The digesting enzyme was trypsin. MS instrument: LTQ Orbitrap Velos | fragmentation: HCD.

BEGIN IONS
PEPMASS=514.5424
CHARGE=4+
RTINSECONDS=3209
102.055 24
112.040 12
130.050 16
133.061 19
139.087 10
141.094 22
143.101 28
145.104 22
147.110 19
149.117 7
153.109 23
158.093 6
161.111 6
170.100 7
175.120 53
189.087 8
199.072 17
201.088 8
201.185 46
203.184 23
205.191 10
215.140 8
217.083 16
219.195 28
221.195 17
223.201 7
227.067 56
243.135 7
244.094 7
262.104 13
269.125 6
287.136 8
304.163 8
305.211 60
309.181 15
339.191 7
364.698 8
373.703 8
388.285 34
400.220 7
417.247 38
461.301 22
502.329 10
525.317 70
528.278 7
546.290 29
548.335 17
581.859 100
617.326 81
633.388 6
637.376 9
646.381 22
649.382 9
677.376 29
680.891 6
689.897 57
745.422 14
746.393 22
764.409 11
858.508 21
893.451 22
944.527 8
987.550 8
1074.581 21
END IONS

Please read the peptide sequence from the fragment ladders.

Precursor m/z 514.5424 at 4+ works out to 2054.140 Da neutral mass.

y series, C-terminal residue first, counted from water plus a proton (19.018):
y1 175.120: +156.102 = R
y2 304.163: +129.043 = E
y3 417.247: +113.084 = L/I
y4 546.290: +129.043 = E
y5 617.326: +71.036 = A
What is left from the last y ion to MH+: 1437.82 = a stretch that the mass alone does not identify

Reading from the N-terminal end, the b series starts at a proton (1.007):
b1 130.050: +129.043 = perhaps E
b3 677.376: +547.326 = possibly D + K(+304.21) (order not shown)
b4 764.409: +87.033 = S
b5 893.451: +129.042 = E

Across the two ladders, b 893.451 to the complement of y 617.326: 545.38 = possibly K(+304.21) + L/I (order not shown)

From these steps alone: [gap 129.043][gap 547.326]SE[gap 545.38]AELER. L = Leu or Ile.

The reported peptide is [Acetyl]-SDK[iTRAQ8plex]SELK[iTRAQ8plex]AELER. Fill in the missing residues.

The gap of 129.043 is [Acetyl]-S, calculated 129.043.
The gap of 547.326 is DK[iTRAQ8plex], calculated 547.327.
The gap of 545.38 is LK[iTRAQ8plex], calculated 545.384.
The whole peptide comes to 2054.147 Da, against 2054.140 measured.

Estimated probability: 0.99
Ion assignments:
y1 175.120
y2 304.163
y3 417.247
y4 546.290
y5 617.326
y6 2+ 525.317
y7 2+ 581.859
y8 2+ 646.381
y9 2+ 689.897
b1 130.050
b3 677.376
b3 2+ 339.191
b4 764.409
b5 893.451
y1-NH3 158.093
y2-NH3 287.136
y3-NH3 400.220
y4-H2O 528.278
y8-H2O 2+ 637.376
y9-H2O 2+ 680.891
b2-H2O 227.067
b4-H2O 746.393
b4-H2O 2+ 373.703
a1 102.055
a2 217.083
a3 649.382
internal-AE 201.088
internal-EL-CO 215.140
internal-EL 243.135
internal-DK[iTRAQ8plex] 548.335
internal-K[iTRAQ8plex]AE 633.388
cleaved tag 305.211